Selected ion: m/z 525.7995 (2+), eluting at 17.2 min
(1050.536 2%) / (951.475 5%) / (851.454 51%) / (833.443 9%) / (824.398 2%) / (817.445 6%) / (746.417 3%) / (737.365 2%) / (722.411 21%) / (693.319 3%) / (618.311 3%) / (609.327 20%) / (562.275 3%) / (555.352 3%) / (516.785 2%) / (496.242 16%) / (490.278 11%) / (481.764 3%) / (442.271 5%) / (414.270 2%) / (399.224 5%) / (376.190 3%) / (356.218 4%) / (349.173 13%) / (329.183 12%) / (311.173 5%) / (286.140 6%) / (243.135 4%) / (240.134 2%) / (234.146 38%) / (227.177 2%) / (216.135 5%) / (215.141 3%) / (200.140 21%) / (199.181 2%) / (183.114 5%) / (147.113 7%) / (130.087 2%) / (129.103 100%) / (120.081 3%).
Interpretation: AKEILFDSK [99%]
Mods: none; Matched intensity: 91%; Backbone bonds with an ion: 8 of 8; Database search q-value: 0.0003; Measured neutral mass: 1049.584 Da; Cleavage: one end was not made by the enzyme; Residues the ladder does not order: none
Interpreted peaks: [(129.103, "y1-H2O"), (851.454, "y7"), (234.146, "y2"), (722.411, "y6"), (200.140, "b2"), (609.327, "y5"), (496.242, "y4"), (349.173, "y3"), (329.183, "b3"), (490.278, "y8²⁺"), (833.443, "y7-H2O"), (147.113, "y1"), (817.445, "b7"), (311.173, "b3-H2O"), (183.114, "b2-NH3"), (216.135, "y2-H2O"), (442.271, "b4"), (356.218, "int EIL"), (243.135, "int EI"), (376.190, "int LFD"), (555.352, "b5"), (481.764, "y8-NH3²⁺"), (215.141, "int EI-CO"), (120.081, "F immonium"), (130.087, "y1-NH3"), (199.181, "int IL-CO"), (414.270, "a4"), (227.177, "int IL")]

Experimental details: Conditions of this sample: material: cells; genotype: wild type; treatment: electron donor: methanol; dose: 20 mM; medium: sulfate basal medium with cobalt and vitamin B12; time: mid-exponential phase. Proteolysis: trypsin. Peptides were fragmented with HCD and the spectra were recorded on Orbitrap Exploris 480.